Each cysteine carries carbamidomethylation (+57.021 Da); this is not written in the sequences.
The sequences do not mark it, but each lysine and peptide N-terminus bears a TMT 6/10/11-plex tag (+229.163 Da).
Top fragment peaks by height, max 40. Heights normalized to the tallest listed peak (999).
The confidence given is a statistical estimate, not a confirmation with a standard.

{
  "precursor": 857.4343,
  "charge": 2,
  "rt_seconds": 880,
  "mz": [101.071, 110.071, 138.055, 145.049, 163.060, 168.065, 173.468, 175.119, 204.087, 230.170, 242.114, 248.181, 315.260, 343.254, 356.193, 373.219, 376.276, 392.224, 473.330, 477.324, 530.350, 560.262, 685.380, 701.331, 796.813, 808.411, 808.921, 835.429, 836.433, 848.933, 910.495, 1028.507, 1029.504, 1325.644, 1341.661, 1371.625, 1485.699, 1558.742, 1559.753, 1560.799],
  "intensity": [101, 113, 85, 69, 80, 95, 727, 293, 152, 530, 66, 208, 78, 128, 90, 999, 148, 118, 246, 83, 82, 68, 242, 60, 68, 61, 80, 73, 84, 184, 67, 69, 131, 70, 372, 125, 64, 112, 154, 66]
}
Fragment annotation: 175.119 is y(1) +R; 373.219 is y(3) +PT; 1029.504 is y(9); 1371.625 is y(13); 343.254 is b(1) +L; 685.380 is b(5); 910.495 is b(7) +PQ; 1341.661 is b(11); 356.193 is y(3)-NH3; 315.260 is a(1); 848.933 is parent-NH3++; 101.071 is Q immonium; 230.170 is intact tag
Leading candidate: LGGNNPQQTSDPTR
Probability: 0.90
Elemental formula: C67[13C]4H117N22[15N]O26
Precursor mass error: -6.1 ppm
Explained intensity: 50%
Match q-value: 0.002
Protein match: DNA binding domain with preference for A/T rich regions-like protein (CTHT_0059360, G0SEQ8)
Residues: 227-240
Organism: Chaetomium thermophilum
Order not shown by the fragments: G2-N5, P6-Q7, Q8-D11, P12-T13

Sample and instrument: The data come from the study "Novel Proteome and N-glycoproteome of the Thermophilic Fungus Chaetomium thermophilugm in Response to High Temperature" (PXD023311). The sample was obtained from Thermochaetoides thermophila. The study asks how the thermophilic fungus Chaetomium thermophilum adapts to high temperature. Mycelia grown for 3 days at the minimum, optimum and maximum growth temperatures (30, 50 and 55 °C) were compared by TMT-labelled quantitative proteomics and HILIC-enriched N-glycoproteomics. Sample details: strain: CGMCC 3.17990; material: mycelium; medium: CCM medium; time: 3 days growth; temperature: 30, 50 and 55 °C mixed in one TMT set; fraction: 2. The peptides result from digestion with trypsin. Fragmentation by HCD; spectra measured on Q Exactive Plus.